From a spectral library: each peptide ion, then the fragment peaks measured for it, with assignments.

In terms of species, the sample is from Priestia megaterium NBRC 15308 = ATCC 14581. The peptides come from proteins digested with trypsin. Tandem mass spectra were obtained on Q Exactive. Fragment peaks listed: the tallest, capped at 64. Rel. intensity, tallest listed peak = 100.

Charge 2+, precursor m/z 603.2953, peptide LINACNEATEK
84.0449 2 E-H2O immonium
84.0810 6 K-NH3 immonium
86.0968 100 L/I immonium
87.0556 2 N immonium
88.0398 2
110.0707 1
113.0709 1
129.1022 6 y1-H2O
130.0862 3 y1-NH3
136.0753 7
141.1027 1
147.1126 4 y1
158.0921 3 internal NA-CO
169.1334 2
175.1182 2
186.0876 2 internal NA
199.1801 63 a2
207.1125 6
223.7083 2
227.1756 8 b2
228.1335 2 internal IN
235.1071 4
240.1330 1
244.0924 2 internal NE
258.1449 1 y2-H2O
276.1545 1 y2
299.1700 1 internal INA
318.1440 5
336.1556 1
341.2185 2 b3
377.2023 2 y3
401.1100 1
443.2172 1
448.2385 1 y4
756.3402 4
794.3317 3 y7
979.4142 2 y9
Conf.: 0.99

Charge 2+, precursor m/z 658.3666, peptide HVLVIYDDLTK
91.0545 2
93.0451 5
95.0607 5
110.0714 100 H immonium
115.0869 2
120.0805 5
129.1022 30 y1-H2O
130.0645 2
130.0864 13 y1-NH3
136.0757 22 Y immonium
138.0663 13
141.1013 2
143.1181 3
147.1128 19 y1
157.1331 4
158.0925 4
159.0908 4
164.1180 37
169.1327 2
173.1285 5
175.1190 14
183.1124 2
183.1486 3
185.1285 8
185.1642 7 internal VL-CO
192.1132 6
193.0972 14
201.1231 4
209.1395 95 a2
211.6136 2
213.1596 13 internal VL
220.1090 2
221.0923 5
230.1496 4 y2-H2O
237.1344 46 b2
244.0931 3
246.1795 2
248.1604 10 y2
249.1600 5
253.9755 5
279.0973 2 internal YD
287.1856 3
290.1162 5
312.2277 2 internal VLV
326.2419 2 internal LVI
332.2077 46 b3-H2O
350.2181 8 b3
361.2442 5 y3
394.1237 12 internal YDD
424.2660 4
425.2519 5
442.2768 89
449.2856 7 b4
461.2402 5
476.2723 5 y4
490.1918 2
507.2030 3
562.3713 3 b5
592.2914 2
754.3600 7 y6
772.4481 4
867.4531 4 y7
922.8099 2
1079.5978 2 y9
Conf.: 0.99

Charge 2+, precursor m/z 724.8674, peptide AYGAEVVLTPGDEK
101.0710 9 internal GA-CO
111.4063 4
123.0798 4
123.5602 3
129.0661 17 internal GA
129.1025 23 y1-H2O
130.0862 7 y1-NH3
136.0756 77 Y immonium
147.1134 6 y1
149.0450 6
185.1665 3
201.0868 12 internal AE
207.1126 53 a2
221.0914 12 internal YG
229.1175 4 internal EV
235.1077 27 b2
238.1197 4
239.0983 4
247.1069 4
258.1077 5 internal GAE
258.1441 17 y2-H2O
261.1599 4
270.1079 13 internal PGD
276.1551 11 y2
281.0510 10
292.1298 34 b3
299.0615 44
335.1714 8
357.1757 7 internal GAEV
358.1425 6
359.0287 12
371.1559 9 internal TPGD
399.1536 23 internal PGDE
403.1594 4
417.1622 5
421.1738 4 internal YGAE
447.1853 7
448.2029 9 y4
512.9472 3
527.2463 9 y5-H2O
545.2565 100 y5
628.2856 7 y6-H2O
646.2988 18 y6
759.3892 9 y7
858.4503 13 y8
1027.4528 4
1214.6139 4 y12
Conf.: 0.98